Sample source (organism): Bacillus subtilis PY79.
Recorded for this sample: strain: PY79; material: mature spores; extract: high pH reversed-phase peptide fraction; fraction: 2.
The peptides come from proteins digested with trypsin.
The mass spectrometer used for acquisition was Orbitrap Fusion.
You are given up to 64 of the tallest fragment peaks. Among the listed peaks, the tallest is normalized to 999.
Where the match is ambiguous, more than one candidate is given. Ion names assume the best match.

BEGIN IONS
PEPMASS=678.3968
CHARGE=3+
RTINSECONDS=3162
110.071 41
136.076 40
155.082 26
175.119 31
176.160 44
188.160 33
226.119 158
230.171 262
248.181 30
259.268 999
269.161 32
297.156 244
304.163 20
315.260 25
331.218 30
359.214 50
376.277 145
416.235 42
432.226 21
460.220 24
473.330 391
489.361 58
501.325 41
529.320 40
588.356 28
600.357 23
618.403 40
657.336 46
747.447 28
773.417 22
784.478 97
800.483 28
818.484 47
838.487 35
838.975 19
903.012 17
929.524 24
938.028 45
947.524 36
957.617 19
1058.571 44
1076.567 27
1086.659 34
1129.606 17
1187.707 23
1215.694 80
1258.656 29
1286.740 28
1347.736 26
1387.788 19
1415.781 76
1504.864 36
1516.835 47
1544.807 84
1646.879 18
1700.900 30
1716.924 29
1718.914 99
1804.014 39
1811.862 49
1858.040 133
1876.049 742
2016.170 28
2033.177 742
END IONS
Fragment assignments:
mz,ion
376.28,y1 +K(+229.16)
489.36,y2 +L
618.40,y3 +E
747.45,y4 +E
818.48,y5 +A
947.52,y6 +E
1076.57,y7 +E
1504.86,y9 +AK(+229.16)
359.21,b1 +(+229.16)-E
416.24,b2 +G
529.32,b3 +I
600.36,b4 +A
957.62,b5 +K(+229.16)
1086.66,b6 +E
1215.69,b7 +E
1286.74,b8 +A
1415.78,b9 +E
929.52,y6-H2O
331.22,a1
501.33,a3
1187.71,a7
1387.79,a9
2033.18,precursor
230.17,tag ion
Assignment: (+229.16)-EGIAK(+229.16)EEAEELK(+229.16) [secure]
Chemical formula: C81[13C]12H156N17[15N]3O29 | Calculated monoisotopic mass: 2032.1661 Da | Precursor error: +1.2 ppm | Explained intensity: 33% | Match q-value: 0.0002 | Observed mass: 2032.169 Da | Stretches of unproven order: none